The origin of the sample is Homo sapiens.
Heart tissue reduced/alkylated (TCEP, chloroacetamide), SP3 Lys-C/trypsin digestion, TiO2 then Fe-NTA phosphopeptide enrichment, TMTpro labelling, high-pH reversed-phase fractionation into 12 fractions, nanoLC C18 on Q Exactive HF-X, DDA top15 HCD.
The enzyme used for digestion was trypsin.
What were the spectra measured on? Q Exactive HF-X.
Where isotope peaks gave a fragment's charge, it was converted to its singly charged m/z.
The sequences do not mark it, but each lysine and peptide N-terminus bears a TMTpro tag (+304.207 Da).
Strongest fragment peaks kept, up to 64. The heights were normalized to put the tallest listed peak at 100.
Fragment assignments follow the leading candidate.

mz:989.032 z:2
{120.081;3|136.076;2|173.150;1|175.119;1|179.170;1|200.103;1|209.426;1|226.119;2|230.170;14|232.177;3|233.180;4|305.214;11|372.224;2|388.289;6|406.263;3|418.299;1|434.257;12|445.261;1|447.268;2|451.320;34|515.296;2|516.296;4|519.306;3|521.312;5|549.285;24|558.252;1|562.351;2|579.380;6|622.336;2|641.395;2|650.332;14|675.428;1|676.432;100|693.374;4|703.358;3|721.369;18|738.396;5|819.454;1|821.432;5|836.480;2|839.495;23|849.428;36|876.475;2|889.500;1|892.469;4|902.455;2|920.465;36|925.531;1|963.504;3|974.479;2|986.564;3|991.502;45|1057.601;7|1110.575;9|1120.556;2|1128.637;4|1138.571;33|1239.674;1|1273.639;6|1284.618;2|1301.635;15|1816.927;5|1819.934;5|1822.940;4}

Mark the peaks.
451.320: y1 +K; 579.380: y2 +Q; 676.432: y3 +P; 839.495: y4 +Y; 986.564: y5 +F; 1057.601: y6 +A; 1128.637: y7 +A; 434.257: b1 +E; 549.285: b2 +D; 650.332: b3 +T; 721.369: b4 +A; 849.428: b5 +Q; 920.465: b6 +A; 991.502: b7 +A; 1138.571: b8 +F; 1301.635: b9 +Y; 562.351: y2-NH3; 1239.674: y8-NH3; 703.358: b4-H2O; 902.455: b6-H2O; 974.479: b7-NH3; 1120.556: b8-H2O; 1284.618: b9-NH3; 406.263: a1; 622.336: a3; 693.374: a4; 821.432: a5; 892.469: a6; 963.504: a7; 1110.575: a8; 1273.639: a9; 200.103: internal AQ; 226.119: internal PQ; 120.081: immonium F; 136.076: immonium Y; 305.214: cleaved tag

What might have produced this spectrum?
EDTAQAAFYPQK
Posterior probability: 99%

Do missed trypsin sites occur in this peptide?
None.